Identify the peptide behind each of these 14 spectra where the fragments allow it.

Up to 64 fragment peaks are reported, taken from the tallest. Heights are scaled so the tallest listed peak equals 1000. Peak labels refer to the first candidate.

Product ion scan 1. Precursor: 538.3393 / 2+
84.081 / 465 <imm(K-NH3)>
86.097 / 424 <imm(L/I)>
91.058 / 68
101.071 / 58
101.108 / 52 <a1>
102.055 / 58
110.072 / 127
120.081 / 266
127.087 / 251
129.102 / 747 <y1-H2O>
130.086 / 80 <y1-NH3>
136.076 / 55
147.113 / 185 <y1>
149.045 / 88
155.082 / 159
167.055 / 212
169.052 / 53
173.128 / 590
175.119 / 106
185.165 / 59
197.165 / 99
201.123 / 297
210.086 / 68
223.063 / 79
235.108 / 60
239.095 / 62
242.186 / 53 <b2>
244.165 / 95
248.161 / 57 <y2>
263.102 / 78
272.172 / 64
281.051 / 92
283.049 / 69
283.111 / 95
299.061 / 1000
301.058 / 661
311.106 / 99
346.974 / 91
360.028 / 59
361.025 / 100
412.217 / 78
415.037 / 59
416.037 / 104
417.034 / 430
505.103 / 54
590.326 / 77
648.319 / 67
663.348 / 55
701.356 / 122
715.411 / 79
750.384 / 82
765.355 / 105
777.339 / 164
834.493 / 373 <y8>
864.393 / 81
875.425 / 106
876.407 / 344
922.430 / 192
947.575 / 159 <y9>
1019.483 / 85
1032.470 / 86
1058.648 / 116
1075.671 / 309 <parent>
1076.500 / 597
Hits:
- KIGTITLTTK [70%]

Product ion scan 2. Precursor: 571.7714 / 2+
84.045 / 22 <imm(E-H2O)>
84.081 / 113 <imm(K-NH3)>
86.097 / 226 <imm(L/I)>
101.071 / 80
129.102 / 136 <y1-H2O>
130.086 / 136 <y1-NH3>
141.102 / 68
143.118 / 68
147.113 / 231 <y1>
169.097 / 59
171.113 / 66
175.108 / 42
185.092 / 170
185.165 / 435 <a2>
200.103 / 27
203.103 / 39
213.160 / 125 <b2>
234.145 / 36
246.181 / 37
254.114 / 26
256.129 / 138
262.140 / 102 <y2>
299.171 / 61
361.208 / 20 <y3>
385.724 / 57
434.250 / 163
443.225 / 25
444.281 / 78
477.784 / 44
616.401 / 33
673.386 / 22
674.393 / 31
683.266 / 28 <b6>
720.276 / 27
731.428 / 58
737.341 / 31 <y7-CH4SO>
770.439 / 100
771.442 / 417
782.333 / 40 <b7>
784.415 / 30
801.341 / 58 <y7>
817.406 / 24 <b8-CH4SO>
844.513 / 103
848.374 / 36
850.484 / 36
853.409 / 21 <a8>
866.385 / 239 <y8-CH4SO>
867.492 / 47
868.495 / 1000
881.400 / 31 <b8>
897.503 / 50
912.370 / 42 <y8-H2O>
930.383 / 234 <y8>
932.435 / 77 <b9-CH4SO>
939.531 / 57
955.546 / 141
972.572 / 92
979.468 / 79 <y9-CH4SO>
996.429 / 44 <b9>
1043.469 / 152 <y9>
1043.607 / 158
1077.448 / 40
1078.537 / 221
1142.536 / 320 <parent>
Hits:
- VIEGM[Oxidation]DVVDK with a sodium ion in place of a proton (+21.982 Da) (unlocalised) [90%]

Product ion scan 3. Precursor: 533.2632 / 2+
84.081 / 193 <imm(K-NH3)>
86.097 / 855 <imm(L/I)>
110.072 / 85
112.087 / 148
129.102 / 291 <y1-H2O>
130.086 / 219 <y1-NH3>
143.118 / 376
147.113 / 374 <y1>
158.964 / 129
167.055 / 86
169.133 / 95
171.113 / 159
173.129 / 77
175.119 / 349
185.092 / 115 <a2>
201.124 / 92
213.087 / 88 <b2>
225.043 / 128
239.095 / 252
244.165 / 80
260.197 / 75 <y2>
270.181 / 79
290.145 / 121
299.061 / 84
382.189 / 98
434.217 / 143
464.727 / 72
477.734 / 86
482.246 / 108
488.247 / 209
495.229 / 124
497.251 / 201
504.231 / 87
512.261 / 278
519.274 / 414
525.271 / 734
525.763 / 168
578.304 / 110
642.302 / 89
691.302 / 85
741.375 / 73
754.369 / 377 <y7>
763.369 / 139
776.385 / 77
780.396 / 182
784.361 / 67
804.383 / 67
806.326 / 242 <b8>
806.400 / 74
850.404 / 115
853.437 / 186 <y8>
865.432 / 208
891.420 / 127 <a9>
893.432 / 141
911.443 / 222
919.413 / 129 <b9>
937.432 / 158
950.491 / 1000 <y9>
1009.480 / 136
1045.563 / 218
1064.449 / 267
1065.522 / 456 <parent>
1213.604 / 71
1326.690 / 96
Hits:
- DPVSNEAAIK plus a sodium ion in place of a proton (+21.982 Da), site not determined [90%]

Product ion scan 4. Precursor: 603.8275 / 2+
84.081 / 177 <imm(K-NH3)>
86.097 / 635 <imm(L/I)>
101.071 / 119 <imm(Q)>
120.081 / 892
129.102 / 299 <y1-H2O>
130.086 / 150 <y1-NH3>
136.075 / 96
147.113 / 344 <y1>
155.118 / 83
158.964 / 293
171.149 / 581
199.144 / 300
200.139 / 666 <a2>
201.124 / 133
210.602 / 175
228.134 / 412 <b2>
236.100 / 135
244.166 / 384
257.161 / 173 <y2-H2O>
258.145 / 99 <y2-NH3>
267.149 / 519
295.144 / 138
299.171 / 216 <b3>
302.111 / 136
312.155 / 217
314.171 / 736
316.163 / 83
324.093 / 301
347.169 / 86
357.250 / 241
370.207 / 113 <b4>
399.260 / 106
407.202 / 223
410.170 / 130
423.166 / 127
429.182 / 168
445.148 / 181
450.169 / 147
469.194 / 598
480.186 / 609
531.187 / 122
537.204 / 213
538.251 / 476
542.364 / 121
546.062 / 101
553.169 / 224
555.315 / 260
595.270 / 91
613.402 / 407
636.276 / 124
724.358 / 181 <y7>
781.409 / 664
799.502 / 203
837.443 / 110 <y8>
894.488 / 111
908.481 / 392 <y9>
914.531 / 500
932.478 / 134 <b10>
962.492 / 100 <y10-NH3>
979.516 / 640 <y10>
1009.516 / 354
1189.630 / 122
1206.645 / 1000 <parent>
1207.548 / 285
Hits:
- NLAAIAAGVEQK with a sodium ion in place of a proton (+21.982 Da); the site is not settled [90%]

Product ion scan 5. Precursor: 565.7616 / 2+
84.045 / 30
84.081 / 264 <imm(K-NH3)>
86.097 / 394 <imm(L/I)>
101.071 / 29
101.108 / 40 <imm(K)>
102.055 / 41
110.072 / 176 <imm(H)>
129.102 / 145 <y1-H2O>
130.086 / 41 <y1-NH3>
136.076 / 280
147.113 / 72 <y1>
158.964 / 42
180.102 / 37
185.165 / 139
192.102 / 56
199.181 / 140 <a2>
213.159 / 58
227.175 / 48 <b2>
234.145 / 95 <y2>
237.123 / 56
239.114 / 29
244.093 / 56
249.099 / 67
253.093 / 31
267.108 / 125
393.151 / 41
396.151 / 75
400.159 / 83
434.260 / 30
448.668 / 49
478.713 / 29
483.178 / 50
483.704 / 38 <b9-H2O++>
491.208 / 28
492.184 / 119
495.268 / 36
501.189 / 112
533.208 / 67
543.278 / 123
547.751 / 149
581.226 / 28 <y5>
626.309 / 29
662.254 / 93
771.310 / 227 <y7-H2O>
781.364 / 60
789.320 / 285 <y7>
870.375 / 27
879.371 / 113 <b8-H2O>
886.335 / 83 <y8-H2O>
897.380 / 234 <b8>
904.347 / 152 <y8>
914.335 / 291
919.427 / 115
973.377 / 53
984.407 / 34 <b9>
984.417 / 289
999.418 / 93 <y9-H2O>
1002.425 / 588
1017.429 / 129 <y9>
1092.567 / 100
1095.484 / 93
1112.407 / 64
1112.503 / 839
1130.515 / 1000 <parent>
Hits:
- ILDHAPPDSK with a calcium ion in place of two protons (+37.947 Da); the site is not settled [90%]

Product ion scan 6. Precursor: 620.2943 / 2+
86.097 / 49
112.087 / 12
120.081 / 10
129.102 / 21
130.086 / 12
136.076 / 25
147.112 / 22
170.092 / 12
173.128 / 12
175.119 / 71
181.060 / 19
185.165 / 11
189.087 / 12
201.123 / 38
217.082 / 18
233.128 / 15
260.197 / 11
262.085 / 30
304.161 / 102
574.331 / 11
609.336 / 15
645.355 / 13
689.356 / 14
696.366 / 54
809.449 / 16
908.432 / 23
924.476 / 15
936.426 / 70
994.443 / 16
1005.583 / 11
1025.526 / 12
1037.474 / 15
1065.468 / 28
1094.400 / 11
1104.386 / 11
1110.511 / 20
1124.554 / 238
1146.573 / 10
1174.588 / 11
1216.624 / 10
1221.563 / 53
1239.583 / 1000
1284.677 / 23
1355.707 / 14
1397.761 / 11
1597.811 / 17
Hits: unassigned

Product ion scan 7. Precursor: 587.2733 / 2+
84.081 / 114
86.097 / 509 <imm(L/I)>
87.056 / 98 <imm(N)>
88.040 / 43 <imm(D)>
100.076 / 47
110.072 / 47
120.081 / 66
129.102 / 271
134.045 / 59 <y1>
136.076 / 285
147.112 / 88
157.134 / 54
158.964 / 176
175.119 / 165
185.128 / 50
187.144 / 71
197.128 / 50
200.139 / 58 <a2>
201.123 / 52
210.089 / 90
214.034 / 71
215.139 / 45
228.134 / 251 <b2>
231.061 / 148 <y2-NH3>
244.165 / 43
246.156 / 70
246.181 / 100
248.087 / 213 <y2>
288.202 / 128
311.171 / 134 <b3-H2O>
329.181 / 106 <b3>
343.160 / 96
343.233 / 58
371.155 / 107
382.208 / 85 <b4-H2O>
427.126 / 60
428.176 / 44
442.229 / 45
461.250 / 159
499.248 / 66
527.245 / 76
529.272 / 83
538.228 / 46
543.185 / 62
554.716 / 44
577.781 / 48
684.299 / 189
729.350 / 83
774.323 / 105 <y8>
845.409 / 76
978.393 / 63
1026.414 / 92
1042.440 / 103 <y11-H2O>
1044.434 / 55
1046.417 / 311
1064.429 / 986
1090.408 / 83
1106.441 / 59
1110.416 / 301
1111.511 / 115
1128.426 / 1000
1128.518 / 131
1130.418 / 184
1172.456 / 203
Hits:
- INTAPTGDGVND [85%]
Mass error: +0.9 ppm

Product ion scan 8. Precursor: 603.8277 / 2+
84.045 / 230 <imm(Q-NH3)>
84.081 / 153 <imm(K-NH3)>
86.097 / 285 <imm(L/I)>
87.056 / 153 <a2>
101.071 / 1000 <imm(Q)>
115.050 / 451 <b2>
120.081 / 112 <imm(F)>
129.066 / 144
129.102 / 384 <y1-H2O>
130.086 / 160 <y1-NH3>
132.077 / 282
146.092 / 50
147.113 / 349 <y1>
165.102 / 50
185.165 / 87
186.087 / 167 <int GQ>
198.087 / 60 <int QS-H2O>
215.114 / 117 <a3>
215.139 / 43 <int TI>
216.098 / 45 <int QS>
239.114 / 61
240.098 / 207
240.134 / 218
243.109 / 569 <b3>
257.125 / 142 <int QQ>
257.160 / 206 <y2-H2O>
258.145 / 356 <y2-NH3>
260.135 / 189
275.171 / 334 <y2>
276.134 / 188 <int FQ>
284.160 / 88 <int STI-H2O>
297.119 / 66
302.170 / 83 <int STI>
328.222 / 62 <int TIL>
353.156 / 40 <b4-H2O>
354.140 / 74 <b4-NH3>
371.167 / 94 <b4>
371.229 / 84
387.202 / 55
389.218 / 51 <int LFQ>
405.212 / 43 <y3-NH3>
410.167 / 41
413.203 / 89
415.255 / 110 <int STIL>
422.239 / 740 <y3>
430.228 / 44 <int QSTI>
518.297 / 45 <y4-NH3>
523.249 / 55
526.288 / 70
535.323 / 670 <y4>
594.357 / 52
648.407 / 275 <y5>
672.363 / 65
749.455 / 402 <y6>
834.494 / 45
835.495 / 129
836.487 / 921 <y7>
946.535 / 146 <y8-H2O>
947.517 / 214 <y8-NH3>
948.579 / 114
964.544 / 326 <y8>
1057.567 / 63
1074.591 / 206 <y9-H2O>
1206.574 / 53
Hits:
- GGQQSTILFQK [99%]
Mass error: +0.3 ppm

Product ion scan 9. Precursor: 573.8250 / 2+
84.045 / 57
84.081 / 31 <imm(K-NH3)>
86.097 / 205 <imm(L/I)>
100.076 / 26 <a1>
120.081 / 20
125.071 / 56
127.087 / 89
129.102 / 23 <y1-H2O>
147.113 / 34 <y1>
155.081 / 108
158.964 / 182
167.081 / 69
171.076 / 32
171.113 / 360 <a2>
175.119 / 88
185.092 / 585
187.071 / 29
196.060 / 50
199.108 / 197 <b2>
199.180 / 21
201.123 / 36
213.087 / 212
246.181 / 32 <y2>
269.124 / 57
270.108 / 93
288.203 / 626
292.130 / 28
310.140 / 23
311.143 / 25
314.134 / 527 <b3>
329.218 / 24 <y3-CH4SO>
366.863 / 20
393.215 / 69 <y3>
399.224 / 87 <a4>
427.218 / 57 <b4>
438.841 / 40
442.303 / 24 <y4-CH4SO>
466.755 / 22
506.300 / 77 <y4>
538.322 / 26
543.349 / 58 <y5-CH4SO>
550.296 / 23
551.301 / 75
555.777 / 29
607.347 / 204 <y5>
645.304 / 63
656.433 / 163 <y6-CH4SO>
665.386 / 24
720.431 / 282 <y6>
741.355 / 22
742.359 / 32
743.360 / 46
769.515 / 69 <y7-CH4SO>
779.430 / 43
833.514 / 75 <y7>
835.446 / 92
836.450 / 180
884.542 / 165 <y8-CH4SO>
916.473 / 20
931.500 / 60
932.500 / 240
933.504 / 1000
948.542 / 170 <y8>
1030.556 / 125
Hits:
- [Delta:H(2)C(2)]-TADILTLM[Oxidation]VK [85%]
Mass error: -1.0 ppm

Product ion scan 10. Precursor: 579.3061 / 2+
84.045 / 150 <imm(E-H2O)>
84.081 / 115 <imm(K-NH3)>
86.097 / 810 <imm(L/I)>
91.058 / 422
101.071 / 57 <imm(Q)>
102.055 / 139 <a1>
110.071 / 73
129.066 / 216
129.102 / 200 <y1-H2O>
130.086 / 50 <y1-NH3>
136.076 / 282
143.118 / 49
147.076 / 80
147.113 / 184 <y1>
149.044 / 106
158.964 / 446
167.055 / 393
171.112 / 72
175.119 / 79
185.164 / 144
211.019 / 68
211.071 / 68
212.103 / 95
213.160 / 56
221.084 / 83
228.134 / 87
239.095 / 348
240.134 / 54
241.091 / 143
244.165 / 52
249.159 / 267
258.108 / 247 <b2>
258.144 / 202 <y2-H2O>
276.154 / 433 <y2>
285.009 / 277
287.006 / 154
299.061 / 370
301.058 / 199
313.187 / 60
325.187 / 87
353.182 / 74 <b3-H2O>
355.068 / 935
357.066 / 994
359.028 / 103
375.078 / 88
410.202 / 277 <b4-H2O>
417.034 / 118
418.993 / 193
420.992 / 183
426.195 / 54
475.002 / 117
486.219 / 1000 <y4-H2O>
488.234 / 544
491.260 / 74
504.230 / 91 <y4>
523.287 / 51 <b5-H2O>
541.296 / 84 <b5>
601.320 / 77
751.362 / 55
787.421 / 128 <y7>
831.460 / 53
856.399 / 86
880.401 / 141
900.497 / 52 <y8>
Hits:
- EQIGLIP[Oxidation]DEK [60%]

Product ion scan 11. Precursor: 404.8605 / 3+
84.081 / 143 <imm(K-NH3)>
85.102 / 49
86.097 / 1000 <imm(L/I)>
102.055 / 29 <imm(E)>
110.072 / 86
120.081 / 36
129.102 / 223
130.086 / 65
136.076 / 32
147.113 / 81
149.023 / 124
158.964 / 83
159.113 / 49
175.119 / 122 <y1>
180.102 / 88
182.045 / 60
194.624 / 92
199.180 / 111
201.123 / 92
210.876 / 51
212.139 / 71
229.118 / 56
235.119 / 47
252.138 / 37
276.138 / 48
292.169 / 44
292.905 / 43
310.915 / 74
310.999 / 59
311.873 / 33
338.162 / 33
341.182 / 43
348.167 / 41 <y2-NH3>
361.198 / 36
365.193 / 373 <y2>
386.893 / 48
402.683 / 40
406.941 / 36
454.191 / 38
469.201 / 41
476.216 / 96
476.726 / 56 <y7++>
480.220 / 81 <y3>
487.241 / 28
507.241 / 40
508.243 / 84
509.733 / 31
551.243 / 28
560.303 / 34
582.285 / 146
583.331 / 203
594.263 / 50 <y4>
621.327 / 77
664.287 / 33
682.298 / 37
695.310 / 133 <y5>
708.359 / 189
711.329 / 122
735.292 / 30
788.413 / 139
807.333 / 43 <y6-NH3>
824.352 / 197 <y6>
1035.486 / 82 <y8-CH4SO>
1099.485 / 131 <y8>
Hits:
- IM[Oxidation]KETNDW[Trp->Kynurenin]R [90%]
Mass error: -0.7 ppm

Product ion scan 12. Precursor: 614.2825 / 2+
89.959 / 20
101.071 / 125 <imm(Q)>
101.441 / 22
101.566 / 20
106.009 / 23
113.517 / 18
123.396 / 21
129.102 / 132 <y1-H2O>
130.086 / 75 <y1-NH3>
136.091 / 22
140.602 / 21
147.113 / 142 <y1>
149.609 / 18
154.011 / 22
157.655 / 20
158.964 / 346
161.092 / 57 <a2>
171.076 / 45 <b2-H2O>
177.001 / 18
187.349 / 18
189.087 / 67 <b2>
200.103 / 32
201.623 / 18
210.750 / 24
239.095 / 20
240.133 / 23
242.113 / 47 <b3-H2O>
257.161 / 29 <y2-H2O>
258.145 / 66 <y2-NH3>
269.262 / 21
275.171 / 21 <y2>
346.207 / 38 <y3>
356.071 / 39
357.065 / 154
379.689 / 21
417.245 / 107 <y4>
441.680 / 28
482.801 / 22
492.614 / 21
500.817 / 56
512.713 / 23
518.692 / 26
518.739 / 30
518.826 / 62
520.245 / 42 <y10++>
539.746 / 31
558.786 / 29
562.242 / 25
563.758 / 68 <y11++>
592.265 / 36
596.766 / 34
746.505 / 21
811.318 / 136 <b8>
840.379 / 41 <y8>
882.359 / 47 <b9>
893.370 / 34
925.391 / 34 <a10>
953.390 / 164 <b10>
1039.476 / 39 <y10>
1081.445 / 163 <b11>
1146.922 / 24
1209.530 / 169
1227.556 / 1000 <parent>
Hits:
- TSAQNATDAAQK, carrying a sodium ion in place of a proton (+21.982 Da) at an undetermined site [90%]

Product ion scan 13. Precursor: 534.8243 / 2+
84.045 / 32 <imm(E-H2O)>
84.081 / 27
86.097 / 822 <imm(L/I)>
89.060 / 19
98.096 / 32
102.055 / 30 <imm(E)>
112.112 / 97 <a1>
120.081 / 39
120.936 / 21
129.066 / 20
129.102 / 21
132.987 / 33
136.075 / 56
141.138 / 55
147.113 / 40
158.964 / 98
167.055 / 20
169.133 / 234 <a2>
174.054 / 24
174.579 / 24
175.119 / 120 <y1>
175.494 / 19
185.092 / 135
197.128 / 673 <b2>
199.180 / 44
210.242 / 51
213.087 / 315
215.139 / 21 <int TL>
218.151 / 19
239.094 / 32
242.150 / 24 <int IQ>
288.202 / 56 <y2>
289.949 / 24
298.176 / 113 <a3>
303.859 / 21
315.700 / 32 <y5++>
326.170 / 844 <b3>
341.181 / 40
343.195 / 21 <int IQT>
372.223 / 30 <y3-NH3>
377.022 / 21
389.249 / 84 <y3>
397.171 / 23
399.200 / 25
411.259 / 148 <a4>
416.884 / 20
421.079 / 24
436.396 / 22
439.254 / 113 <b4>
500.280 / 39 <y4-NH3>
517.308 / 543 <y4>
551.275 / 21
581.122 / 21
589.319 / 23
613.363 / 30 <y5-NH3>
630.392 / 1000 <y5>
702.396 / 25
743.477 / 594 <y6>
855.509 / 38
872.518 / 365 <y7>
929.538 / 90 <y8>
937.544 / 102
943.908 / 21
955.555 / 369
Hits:
- [Delta:H(2)C(2)]-IGEIIQTLR [65%]

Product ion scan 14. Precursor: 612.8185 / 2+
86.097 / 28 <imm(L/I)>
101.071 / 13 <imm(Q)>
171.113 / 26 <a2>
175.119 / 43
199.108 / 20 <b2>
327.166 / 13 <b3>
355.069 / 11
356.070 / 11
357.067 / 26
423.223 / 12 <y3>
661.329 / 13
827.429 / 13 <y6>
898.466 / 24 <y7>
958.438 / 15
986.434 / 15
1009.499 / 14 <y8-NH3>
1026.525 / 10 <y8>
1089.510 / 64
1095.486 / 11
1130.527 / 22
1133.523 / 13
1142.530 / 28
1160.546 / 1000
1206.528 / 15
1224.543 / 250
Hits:
- [Delta:H(2)C(2)]-TAQAYLQFEK [35%]

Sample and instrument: The sample comes from Nitrososphaera viennensis EN76. Cleavage enzyme: trypsin. Mass spectrometer: Q Exactive HF. Note that fragments of known charge are reported as if singly charged.